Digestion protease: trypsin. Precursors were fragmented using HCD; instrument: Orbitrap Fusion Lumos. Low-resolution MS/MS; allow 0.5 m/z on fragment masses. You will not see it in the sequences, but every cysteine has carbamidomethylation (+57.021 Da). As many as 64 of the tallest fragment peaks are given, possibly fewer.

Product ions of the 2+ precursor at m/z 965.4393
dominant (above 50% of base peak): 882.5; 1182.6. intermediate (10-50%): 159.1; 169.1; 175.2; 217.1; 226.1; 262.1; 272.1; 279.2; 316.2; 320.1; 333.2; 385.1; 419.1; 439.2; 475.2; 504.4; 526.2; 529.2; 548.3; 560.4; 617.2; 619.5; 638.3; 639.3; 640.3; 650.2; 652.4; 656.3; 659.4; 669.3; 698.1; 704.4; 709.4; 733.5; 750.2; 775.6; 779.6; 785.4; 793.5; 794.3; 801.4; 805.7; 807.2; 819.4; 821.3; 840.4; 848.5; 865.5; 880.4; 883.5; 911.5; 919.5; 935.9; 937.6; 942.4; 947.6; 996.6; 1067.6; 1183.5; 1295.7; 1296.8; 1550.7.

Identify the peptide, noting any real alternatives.
SEVGDM(+15.99)IDANPFYNVSR, probability 0.99

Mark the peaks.
175.2 (y1), 262.1 (y2), 475.2 (y4), 638.3 (y5), 785.4 (y6), 882.5 (y7), 996.6 (y8), 1067.6 (y9), 1182.6 (y10), 1295.7 (y11), 779.6 (y13 2+), 217.1 (b2), 316.2 (b3), 865.5 (y7-NH3), 617.2 (b6-H2O), 883.5 (y7 13C), 1183.5 (y10 13C), 1296.8 (y11 13C)